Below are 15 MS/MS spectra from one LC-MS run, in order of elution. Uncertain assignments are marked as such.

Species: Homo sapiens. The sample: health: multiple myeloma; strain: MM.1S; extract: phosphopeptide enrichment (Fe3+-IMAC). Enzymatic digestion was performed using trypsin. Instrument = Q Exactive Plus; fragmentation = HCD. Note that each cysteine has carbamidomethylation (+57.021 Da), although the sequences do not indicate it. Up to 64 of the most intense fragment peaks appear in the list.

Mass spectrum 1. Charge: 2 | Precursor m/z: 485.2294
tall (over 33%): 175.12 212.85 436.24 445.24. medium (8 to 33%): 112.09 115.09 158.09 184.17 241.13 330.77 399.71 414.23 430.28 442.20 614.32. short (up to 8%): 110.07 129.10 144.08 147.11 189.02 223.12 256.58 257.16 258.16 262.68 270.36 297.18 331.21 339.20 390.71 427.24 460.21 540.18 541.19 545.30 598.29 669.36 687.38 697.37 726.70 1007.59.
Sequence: TRS[Phospho]DVGVR (99%)
Chemical formula: C35H65N14O16P
Theoretical neutral mass: 968.4441 Da
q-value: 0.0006
Taxon: Homo sapiens
Ion assignments: 436.24: precursor-H3PO4++; 175.12: y(1); 430.28: y(4); 442.20: b(4)-H3PO4; 112.09: imm(R-NH3); 241.13: b(2)-NH3; 158.09: y(1)-NH3; 614.32: y(6)-H3PO4; 331.21: y(3); 598.29: b(6)-H3PO4; 258.16: b(2); 257.16: y(2)-NH3; 545.30: y(5); 697.37: b(7)-H3PO4; 540.18: b(4)

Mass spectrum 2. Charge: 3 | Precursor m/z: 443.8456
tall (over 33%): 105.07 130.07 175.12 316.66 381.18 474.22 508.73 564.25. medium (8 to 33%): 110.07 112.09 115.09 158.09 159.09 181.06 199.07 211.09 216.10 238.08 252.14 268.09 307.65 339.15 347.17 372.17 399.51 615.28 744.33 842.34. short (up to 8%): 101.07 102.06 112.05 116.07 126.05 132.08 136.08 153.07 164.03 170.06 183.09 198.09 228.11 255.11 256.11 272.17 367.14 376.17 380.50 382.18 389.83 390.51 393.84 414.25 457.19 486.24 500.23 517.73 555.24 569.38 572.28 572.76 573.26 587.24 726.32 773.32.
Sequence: SQS[Phospho]WEERGDR (99%)
Chemical formula: C50H77N18O23P
Theoretical neutral mass: 1328.5147 Da
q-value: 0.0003
Taxon: Homo sapiens
Ion assignments: 175.12: y(1); 508.73: y(8)-H3PO4++; 316.66: y(5)++; 474.22: y(7)++; 381.18: y(6)++; 252.14: y(4)++; 112.09: imm(R-NH3); 372.17: y(6)-H2O++; 159.09: imm(W); 307.65: y(5)-H2O++; 347.17: y(3); 216.10: b(2); 744.33: y(6)-NH3; 158.09: y(1)-NH3; 615.28: y(5)-NH3; 199.07: b(2)-NH3; 486.24: y(4)-NH3; 573.26: y(9)-H3PO4++ isotope; 198.09: b(2)-H2O; 102.06: imm(E); 572.76: y(9)-H3PO4++; 101.07: imm(Q)

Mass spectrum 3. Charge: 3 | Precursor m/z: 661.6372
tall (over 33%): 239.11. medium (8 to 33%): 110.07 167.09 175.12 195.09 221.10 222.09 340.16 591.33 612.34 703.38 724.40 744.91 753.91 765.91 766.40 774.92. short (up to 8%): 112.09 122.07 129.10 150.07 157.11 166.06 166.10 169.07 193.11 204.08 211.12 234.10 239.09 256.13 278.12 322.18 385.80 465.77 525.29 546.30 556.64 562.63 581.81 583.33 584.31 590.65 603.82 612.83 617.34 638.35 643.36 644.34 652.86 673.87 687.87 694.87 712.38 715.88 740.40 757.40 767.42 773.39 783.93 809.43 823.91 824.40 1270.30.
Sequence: THTT[Phospho]ALAGRSPS[Phospho]PASGRR (45%); THTTALAGRS[Phospho]PS[Phospho]PASGRR (40%); something else (15%)
These differ only in where the modification sits.
Ion assignments, assuming the first: 239.11: b(2); 110.07: imm(H); 175.12: y(1); 340.16: b(3); 221.10: b(2)-H2O; 211.12: a(2); 112.09: imm(R-NH3); 322.18: y(6)++; 157.11: y(1)-H2O; 809.43: y(8)-H3PO4; 773.39: y(15)-H3PO4++; 712.38: y(7)-H3PO4; 823.91: y(16)-H3PO4++; 256.13: PAS internal; 643.36: y(6)

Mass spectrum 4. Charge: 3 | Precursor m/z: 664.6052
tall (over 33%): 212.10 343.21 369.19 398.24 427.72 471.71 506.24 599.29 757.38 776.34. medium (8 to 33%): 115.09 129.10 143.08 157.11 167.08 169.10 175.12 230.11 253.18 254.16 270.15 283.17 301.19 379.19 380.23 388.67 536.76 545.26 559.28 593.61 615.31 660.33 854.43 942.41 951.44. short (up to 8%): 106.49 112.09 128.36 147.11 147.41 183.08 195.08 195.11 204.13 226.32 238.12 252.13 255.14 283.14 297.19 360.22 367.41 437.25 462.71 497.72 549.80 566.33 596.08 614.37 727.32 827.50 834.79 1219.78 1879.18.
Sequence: RPDHSGGS[Phospho]PS[Phospho]PPTSEPAR (90%); RPDHS[Phospho]GGSPS[Phospho]PPTSEPAR (10%)
These differ only in where the modification sits.
Chemical formula: C75H120N26O34P2
Theoretical neutral mass: 1990.7935 Da
Taxon: Homo sapiens
Ion assignments, assuming the first: 757.38: y(7); 506.24: b(4); 427.72: y(8)++; 369.19: b(3); 343.21: y(3); 776.34: b(8)-H3PO4; 854.43: y(8); 175.12: y(1); 388.67: b(8)-H3PO4++; 660.33: y(6); 254.16: b(2); 379.19: y(7)++; 559.28: y(5); 157.11: y(1)-H2O; 112.09: imm(R-NH3)

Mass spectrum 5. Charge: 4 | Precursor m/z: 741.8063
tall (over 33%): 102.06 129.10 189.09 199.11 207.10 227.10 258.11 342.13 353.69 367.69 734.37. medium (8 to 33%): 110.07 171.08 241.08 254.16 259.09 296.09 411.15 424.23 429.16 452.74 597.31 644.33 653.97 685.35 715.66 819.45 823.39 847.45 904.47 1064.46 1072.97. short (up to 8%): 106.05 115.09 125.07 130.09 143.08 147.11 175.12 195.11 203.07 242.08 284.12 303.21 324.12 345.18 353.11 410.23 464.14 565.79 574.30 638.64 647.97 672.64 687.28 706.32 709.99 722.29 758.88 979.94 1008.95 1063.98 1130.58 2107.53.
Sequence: RPGTQGHLGPEKEEEES[Phospho]DGEPEDSSTS (90%)
Chemical formula: C115H179N34O56P
Theoretical neutral mass: 2963.1942 Da
Taxon: Homo sapiens
Ion assignments: 342.13: PED internal; 367.69: b(7)++; 189.09: y(2)-H2O; 734.37: b(7); 207.10: y(2); 102.06: imm(E); 110.07: imm(H); 254.16: b(2); 597.31: b(6); 452.74: b(9)++; 429.16: PEDS internal; 823.39: b(15)++; 847.45: b(8); 1072.97: b(20)-H3PO4++; 904.47: b(9); 424.23: b(8)++; 685.35: b(13)-H2O++; 106.05: y(1); 565.79: b(11)++; 722.29: y(7); 758.88: b(14)++; 324.12: PED-H2O internal; 284.12: GPE internal; 979.94: b(18)-H3PO4++; 1130.58: b(11)

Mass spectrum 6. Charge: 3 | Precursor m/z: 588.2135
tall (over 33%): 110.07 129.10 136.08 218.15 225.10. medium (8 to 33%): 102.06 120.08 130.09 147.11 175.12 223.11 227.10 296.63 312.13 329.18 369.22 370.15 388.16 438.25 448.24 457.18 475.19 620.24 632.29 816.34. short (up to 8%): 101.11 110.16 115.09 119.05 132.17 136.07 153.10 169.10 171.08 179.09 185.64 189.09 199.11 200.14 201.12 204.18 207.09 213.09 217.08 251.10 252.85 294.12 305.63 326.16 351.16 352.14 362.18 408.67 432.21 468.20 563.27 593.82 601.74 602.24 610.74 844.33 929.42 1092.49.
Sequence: YSHSYLS[Phospho]DS[Phospho]DTEAK (85%); YSHS[Phospho]YLSDS[Phospho]DTEAK (10%)
These differ only in where the modification sits.
Chemical formula: C68H101N17O34P2
Theoretical neutral mass: 1761.6172 Da
Taxon: Homo sapiens
Ion assignments, assuming the first: 136.08: imm(Y); 129.10: y(1)-H2O; 218.15: y(2); 110.07: imm(H); 225.10: SH internal; 147.11: y(1); 223.11: a(2); 130.09: y(1)-NH3; 475.19: b(4); 388.16: b(3); 620.24: b(5)-H2O; 102.06: imm(E); 448.24: y(4); 457.18: b(4)-H2O; 632.29: y(6)-H3PO4; 370.15: b(3)-H2O; 329.18: y(3)-H2O; 312.13: SHS internal; 251.10: b(2); 207.09: SH-H2O internal; 200.14: y(2)-H2O; 563.27: y(5); 201.12: y(2)-NH3; 468.20: b(8)-H3PO4++; 189.09: DT-CO internal; 294.12: SHS-H2O internal; 217.08: DT internal; 101.11: imm(K)

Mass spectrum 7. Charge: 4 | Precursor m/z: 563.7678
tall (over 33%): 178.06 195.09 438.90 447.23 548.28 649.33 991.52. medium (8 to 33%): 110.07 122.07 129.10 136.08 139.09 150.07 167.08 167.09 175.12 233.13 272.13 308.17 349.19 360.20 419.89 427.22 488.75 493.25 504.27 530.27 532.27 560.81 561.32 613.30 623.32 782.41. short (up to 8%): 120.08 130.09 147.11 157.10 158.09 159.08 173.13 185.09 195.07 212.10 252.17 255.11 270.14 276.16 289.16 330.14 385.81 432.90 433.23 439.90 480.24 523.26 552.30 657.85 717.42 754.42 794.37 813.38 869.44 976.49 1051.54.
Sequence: GHLSRPEAQSLS[Phospho]PYTTSANR (80%); GHLSRPEAQS[Phospho]LSPYTTSANR (20%)
These differ only in where the modification sits.
Taxon: Homo sapiens
Ion assignments, assuming the first: 195.09: b(2); 649.33: y(6); 548.28: y(5); 447.23: y(4); 167.09: a(2); 308.17: b(3); 175.12: y(1); 623.32: b(12)-H3PO4++; 360.20: y(3); 488.75: b(9)++; 136.08: imm(Y); 272.13: y(2)-NH3; 532.27: b(10)++; 110.07: imm(H); 530.27: y(5)-H2O; 523.26: b(10)-H2O++; 794.37: y(7)-H2O; 976.49: b(9); 159.08: SA internal; 289.16: y(2); 158.09: y(1)-NH3; 480.24: b(9)-NH3++; 276.16: b(5)++

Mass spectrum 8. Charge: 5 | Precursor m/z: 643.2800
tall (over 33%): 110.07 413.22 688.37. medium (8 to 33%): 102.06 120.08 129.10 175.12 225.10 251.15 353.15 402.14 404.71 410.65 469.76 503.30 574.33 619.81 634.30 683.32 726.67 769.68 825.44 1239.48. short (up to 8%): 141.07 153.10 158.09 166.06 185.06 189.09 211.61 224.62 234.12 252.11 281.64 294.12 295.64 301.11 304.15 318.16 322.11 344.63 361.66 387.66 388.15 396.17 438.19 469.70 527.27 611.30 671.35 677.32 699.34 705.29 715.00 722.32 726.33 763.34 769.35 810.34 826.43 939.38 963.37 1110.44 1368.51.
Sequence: KS[Phospho]HSANDSEEFFREDDGGADLHNATNLR (55%); KSHS[Phospho]ANDSEEFFREDDGGADLHNATNLR (40%)
These differ only in where the modification sits.
Taxon: Homo sapiens
Ion assignments, assuming the first: 110.07: imm(H); 688.37: y(6); 413.22: y(7)++; 120.08: imm(F); 574.33: y(5); 825.44: y(7); 469.76: y(8)++; 175.12: y(1); 251.15: LH internal; 503.30: y(4); 102.06: imm(E); 410.65: b(7)++; 683.32: y(18)+++; 225.10: HS internal; 404.71: y(7)-NH3++; 619.81: y(12)++; 402.14: b(7)-NH3++; 769.68: y(20)+++ isotope; 634.30: y(17)+++; 158.09: y(1)-NH3; 671.35: y(6)-NH3; 726.33: y(19)+++; 361.66: b(7)-H3PO4++; 344.63: b(6)-NH3++; 301.11: AND internal; 769.35: y(20)+++; 469.70: b(9)-H3PO4++; 722.32: b(7)-H3PO4; 677.32: y(13)++; 252.11: HN internal; 211.61: b(4)-H3PO4++; 527.27: y(9)++; 611.30: y(12)-NH3++; 304.15: b(6)-H3PO4++

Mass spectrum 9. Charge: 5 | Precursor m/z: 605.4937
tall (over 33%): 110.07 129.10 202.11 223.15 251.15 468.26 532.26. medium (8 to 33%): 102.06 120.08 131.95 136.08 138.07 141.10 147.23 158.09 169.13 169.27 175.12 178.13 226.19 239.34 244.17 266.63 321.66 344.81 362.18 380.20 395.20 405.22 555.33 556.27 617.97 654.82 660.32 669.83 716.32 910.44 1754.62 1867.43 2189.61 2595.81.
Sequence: HIEPELAGRDS[Phospho]PIRAEMPGNLQHYGR (90%)
Chemical formula: C126H200N41O42PS
Theoretical neutral mass: 3022.4233 Da
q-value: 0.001
Taxon: Homo sapiens
Ion assignments: 110.07: imm(H); 223.15: a(2); 532.26: y(4); 251.15: b(2); 175.12: y(1); 362.18: b(3)-H2O; 136.08: imm(Y); 102.06: imm(E); 266.63: y(4)++; 617.97: b(16)+++; 395.20: y(3); 660.32: y(5); 380.20: b(3); 158.09: y(1)-NH3

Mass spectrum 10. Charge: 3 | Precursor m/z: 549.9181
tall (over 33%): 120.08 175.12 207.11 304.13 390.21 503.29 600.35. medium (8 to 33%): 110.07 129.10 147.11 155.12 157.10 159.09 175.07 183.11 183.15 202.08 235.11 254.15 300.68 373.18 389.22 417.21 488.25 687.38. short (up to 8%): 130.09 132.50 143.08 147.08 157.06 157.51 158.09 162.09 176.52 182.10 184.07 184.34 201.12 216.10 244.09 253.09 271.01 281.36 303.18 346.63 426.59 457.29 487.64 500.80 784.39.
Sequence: SFSLASS[Phospho]SNSPISQR (35%); SFSLASSS[Phospho]NSPISQR (30%); SFS[Phospho]LASSSNSPISQR (20%); SFSLAS[Phospho]SSNSPISQR (5%)
These differ only in where the modification sits.
Taxon: Homo sapiens
Ion assignments, assuming the first: 600.35: y(5); 207.11: a(2); 390.21: y(3); 503.29: y(4); 175.12: y(1); 120.08: imm(F); 304.13: b(3)-H2O; 300.68: y(5)++; 488.25: b(5)-H2O; 235.11: b(2); 417.21: b(4)-H2O; 373.18: y(3)-NH3; 687.38: y(6); 202.08: SN internal; 183.11: SL-H2O internal; 158.09: y(1)-NH3; 784.39: y(7)-NH3; 184.07: SN-H2O internal; 201.12: SL internal; 216.10: SQ internal; 303.18: y(2)

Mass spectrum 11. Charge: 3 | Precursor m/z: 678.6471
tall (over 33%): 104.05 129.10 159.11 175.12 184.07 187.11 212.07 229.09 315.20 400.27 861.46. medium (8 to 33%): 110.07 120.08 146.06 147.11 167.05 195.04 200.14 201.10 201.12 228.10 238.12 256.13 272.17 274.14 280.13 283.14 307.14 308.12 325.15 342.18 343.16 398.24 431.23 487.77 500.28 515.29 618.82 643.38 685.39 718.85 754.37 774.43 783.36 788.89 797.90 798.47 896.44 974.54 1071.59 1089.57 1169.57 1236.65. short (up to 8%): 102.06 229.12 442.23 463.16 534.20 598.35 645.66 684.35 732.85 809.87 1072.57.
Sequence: NNLSAS[Phospho]MFDLSMKDKPR (99%)
Chemical formula: C82H137N24O30PS2
Theoretical neutral mass: 2032.9111 Da
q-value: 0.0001
Taxon: Homo sapiens
Ion assignments: 400.27: y(3); 229.09: b(2); 212.07: b(2)-NH3; 861.46: y(7); 175.12: y(1); 104.05: imm(M); 325.15: b(3)-NH3; 272.17: y(2); 1089.57: y(9); 974.54: y(8); 120.08: imm(F); 718.85: y(12)-H3PO4++; 797.90: y(14)-H3PO4++; 618.82: y(10)++; 774.43: y(6); 754.37: y(13)-H3PO4++; 515.29: y(4); 1236.65: y(10); 342.18: b(3); 487.77: y(8)++; 643.38: y(5); 431.23: y(7)++; 201.12: LS internal; 201.10: a(2); 684.35: y(11)++

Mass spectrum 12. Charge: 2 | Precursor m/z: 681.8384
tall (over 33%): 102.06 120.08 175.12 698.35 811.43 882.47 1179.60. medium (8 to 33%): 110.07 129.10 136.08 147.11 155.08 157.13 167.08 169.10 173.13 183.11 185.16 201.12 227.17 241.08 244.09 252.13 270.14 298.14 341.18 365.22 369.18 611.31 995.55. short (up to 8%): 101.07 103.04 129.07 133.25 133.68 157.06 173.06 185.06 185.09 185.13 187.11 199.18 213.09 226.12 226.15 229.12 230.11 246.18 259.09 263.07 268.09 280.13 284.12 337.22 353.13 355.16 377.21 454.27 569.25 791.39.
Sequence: LSS[Phospho]LALSSFTTR (65%); LS[Phospho]SLALSSFTTR (35%)
These differ only in where the modification sits.
Taxon: Homo sapiens
Ion assignments, assuming the first: 698.35: y(6); 811.43: y(7); 882.47: y(8); 175.12: y(1); 120.08: imm(F); 270.14: b(3)-H3PO4; 173.13: a(2); 611.31: y(5); 995.55: y(9); 157.13: LA-CO internal; 183.11: b(2)-H2O; 201.12: b(2); 454.27: b(5)-H3PO4; 377.21: y(3); 185.13: LA internal

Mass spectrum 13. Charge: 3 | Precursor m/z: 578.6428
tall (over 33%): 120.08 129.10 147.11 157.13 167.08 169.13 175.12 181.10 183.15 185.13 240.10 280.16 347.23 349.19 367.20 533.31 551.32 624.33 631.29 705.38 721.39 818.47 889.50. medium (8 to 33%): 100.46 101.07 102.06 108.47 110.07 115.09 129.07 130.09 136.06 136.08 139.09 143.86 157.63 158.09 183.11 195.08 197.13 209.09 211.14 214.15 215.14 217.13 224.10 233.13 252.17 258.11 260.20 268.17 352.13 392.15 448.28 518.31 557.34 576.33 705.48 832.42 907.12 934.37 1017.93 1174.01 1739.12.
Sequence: ALS[Phospho]PLSPVAIEQTSLK (85%); ALSPLS[Phospho]PVAIEQTSLK (15%)
These differ only in where the modification sits.
Chemical formula: C74H129N18O27P
Theoretical neutral mass: 1732.9012 Da
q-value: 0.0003
Taxon: Homo sapiens
Ion assignments, assuming the first: 705.38: y(6); 157.13: a(2); 631.29: b(6)-H2O; 551.32: b(6)-H3PO4; 147.11: y(1); 129.10: y(1)-H2O; 889.50: y(8); 818.47: y(7); 347.23: y(3); 185.13: b(2); 352.13: b(3); 576.33: y(5); 448.28: y(4); 130.09: y(1)-NH3; 268.17: PVA internal; 102.06: imm(E); 260.20: y(2); 101.07: imm(Q)

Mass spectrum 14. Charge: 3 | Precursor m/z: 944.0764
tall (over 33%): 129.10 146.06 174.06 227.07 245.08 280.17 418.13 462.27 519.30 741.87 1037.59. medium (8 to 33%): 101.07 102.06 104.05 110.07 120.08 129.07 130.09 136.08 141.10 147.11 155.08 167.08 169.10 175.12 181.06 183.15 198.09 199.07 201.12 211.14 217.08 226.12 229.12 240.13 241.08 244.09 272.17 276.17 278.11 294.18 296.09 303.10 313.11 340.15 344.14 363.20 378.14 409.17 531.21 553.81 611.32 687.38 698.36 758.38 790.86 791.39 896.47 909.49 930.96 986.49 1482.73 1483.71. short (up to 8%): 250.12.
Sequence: [Acetyl]-MEDLDQS[Phospho]PLVSSSDS[Phospho]PPRPQPAFK (98%)
Chemical formula: C115H182N30O47P2S
Theoretical neutral mass: 2829.1970 Da
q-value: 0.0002
Taxon: Homo sapiens
Ion assignments: 245.08: ED internal; 1037.59: y(9); 418.13: b(3); 174.06: b(1); 146.06: a(1); 741.87: y(14)-H3PO4++; 227.07: ED-H2O internal; 462.27: y(4); 519.30: y(9)++; 129.10: y(1)-H2O; 102.06: imm(E); 211.14: PL internal; 120.08: imm(F); 294.18: y(2); 147.11: y(1); 303.10: b(2); 104.05: imm(M); 183.15: PL-CO internal; 226.12: PQ internal; 896.47: y(17)-H3PO4++; 169.10: PA internal; 229.12: DL internal; 201.12: DL-CO internal; 553.81: y(10)-H3PO4++; 1482.73: y(14)-H3PO4; 130.09: y(1)-NH3; 698.36: y(13)-H3PO4++; 217.08: ED-CO internal; 141.10: PA-CO internal; 531.21: b(4); 790.86: y(14)++; 244.09: DQ internal; 687.38: y(6); 276.17: y(2)-H2O; 101.07: imm(Q); 378.14: S[Phospho]PL internal; 611.32: y(11)-H3PO4++; 344.14: DLD internal

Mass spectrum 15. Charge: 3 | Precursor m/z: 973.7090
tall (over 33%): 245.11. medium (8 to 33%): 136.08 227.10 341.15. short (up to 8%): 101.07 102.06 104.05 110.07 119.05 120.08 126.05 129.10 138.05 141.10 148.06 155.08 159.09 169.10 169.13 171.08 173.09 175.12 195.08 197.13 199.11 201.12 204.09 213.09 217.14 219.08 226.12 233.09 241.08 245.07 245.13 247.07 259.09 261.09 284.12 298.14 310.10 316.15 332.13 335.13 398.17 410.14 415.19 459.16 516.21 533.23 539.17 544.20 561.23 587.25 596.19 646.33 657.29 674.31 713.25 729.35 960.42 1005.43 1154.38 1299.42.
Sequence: DMYMES[Phospho]EGGDGYLAPENGYLMEAAPE (25%); DMYMESEGGDGYLAPENGY[Phospho]LMEAAPE (20%); DMYMESEGGDGY[Phospho]LAPENGYLMEAAPE (15%); something else (40%)
These differ only in where the modification sits.
Ion assignments, assuming the first: 245.11: y(2); 136.08: imm(Y); 227.10: y(2)-H2O; 341.15: PEN internal; 410.14: b(3); 247.07: b(2); 398.17: PENG internal; 102.06: imm(E); 261.09: ME internal; 316.15: y(3); 219.08: a(2); 169.10: AP internal; 148.06: y(1); 332.13: MEA internal; 104.05: imm(M); 335.13: NGY internal; 217.14: LM-CO internal; 561.23: PENGY internal; 141.10: AP-CO internal; 1154.38: b(11)-H3PO4; 245.13: LM internal; 674.31: PENGYL internal; 233.09: ME-CO internal; 298.14: y(3)-H2O